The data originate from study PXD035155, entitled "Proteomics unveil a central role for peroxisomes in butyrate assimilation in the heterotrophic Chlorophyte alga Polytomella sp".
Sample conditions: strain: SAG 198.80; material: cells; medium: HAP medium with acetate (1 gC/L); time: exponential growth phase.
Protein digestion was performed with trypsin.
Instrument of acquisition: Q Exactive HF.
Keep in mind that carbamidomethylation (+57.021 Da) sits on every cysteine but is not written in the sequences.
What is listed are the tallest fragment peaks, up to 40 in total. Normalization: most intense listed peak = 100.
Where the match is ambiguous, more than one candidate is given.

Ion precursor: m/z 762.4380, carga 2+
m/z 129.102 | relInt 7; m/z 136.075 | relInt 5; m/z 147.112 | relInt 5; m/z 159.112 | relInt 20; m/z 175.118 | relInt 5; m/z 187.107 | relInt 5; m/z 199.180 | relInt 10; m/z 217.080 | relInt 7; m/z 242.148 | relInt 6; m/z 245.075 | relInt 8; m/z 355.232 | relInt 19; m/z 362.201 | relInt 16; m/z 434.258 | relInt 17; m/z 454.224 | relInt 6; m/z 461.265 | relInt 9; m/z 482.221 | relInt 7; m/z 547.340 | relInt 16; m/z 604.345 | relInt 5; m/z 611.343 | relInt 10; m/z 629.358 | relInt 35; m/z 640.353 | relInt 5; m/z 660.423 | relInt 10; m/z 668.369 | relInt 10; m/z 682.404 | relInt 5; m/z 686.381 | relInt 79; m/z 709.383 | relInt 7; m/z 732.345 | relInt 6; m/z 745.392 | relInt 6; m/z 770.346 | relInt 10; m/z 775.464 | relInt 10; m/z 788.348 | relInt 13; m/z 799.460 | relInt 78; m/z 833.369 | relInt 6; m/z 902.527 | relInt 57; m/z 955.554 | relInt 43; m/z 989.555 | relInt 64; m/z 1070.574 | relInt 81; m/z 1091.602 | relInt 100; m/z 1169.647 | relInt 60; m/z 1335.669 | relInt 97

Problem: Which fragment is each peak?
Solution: 147.112 is y1, 362.201 is y3, 461.265 is y4, 629.358 is y6, 686.381 is y7, 799.460 is y8, 955.554 is y10, 1070.574 is y11, 1169.647 is y12, 355.232 is b3, 129.102 is y1-H2O, 611.343 is y6-H2O, 668.369 is y7-H2O, 640.353 is y13-H2O^2+, 199.180 is a2, 242.148 is int. LQ

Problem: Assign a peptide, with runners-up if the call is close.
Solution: LLQVDGVLGPAVTNK (prob. 99%)

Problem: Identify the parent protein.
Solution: Uncharacterized protein (PPAR00522_LOCUS5999, A0A7S0UVK4, Polytomella parva), residues 78 to 92.